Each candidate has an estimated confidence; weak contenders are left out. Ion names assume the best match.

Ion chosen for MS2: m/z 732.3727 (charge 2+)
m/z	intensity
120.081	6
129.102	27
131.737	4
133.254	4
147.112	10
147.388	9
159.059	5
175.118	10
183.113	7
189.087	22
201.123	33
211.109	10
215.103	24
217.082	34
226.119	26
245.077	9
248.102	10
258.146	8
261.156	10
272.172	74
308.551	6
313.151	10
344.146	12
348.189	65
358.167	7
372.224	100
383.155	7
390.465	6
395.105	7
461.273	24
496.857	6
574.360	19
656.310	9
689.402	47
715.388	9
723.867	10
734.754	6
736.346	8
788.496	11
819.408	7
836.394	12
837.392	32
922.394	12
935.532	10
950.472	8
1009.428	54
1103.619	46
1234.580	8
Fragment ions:
129.102 → y1-18
147.112 → y1
189.087 → a2
217.082 → b2
226.119 → GPA internal
261.156 → y2
313.151 → SGPA internal
348.189 → y3
461.273 → y4
574.360 → y5
723.867 → precursor-17^2+
788.496 → y7
935.532 → y8
1103.619 → y10
Best hit: SESGPAM(ox)TLLISNK (99%)
Mods: oxidation on M7
Chemical formula: C61H106N16O23S
Share of listed intensity explained: 36%
Bond coverage: 9 of 13
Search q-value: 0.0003
Neutral mass: 1462.731 Da

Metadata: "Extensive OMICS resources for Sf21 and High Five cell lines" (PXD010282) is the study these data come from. The study's record names Spodoptera frugiperda and Trichoplusia ni. Sample conditions: strain: High Five; material: cells; extract: tryptic peptides, high pH reversed-phase prefractionated; method: MaxQuant Andromeda peak list, HCD FTMS. Proteins were subjected to digestion with trypsin. Fragment peaks have been charge-reduced to 1+ wherever their charge could be determined.